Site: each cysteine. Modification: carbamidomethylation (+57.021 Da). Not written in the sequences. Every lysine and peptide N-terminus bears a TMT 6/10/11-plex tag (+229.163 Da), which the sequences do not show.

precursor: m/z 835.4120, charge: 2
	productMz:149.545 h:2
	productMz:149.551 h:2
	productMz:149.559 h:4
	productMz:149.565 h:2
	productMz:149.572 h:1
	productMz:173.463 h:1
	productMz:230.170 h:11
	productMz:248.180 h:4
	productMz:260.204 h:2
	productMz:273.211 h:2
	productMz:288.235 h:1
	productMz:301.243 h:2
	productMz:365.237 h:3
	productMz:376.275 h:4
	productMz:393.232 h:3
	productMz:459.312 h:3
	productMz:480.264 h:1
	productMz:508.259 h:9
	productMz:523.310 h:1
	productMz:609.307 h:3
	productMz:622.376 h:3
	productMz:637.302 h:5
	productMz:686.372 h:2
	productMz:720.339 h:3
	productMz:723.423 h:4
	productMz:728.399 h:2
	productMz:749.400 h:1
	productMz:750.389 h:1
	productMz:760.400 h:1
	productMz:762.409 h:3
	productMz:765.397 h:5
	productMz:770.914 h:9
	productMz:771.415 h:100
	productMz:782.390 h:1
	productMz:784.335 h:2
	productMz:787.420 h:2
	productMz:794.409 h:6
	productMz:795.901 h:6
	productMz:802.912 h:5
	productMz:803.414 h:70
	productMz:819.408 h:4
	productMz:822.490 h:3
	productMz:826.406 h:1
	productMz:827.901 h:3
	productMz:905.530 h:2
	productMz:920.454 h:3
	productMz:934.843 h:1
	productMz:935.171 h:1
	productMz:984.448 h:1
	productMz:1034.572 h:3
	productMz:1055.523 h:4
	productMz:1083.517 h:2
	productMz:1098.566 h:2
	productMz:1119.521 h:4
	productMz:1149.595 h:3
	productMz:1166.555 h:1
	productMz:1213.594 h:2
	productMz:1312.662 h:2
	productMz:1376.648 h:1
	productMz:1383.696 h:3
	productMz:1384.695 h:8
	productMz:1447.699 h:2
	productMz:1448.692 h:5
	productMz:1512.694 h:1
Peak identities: 376.275 [y1 +K], 523.310 [y2 +M[Oxidation]], 686.372 [y3 +Y], 787.420 [y4 +T], 393.232 [b1 +Y], 508.259 [b2 +D], 637.302 [b3 +E], 784.335 [b4 +M[Oxidation]], 984.448 [b6 +VT], 459.312 [y2-CH4SO], 622.376 [y3-CH4SO], 723.423 [y4-CH4SO], 822.490 [y5-CH4SO], 1098.566 [y7-CH4SO], 1213.594 [y8-CH4SO], 720.339 [b4-CH4SO], 819.408 [b5-CH4SO], 920.454 [b6-CH4SO], 1083.517 [b7-CH4SO], 365.237 [a1], 480.264 [a2], 609.307 [a3], 803.414 [precursor-CH4SO++], 826.406 [precursor-H2O++], 230.170 [intact tag]
ID: YDEM[Oxidation]VTYM[Oxidation]K (prob. 0.90)
Molecular formula: C68[13C]8H118N12[15N]2O23S2 | Calculated monoisotopic mass: 1668.8145 Da | Precursor mass error: -3.0 ppm | Explained intensity: 41% | Bonds covered: 8 of 8 | Organism: Chaetomium thermophilum | Neutral mass: 1668.809 Da | Stretches of unproven order: none

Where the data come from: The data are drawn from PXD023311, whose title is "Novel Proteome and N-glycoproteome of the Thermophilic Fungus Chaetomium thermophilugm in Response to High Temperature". The sample comes from Thermochaetoides thermophila. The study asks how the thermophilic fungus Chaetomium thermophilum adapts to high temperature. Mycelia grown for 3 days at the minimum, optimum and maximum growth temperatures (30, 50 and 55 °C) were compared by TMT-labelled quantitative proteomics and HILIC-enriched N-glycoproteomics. Digestion protease: trypsin. Fragment spectra were generated by HCD and measured on Q Exactive Plus.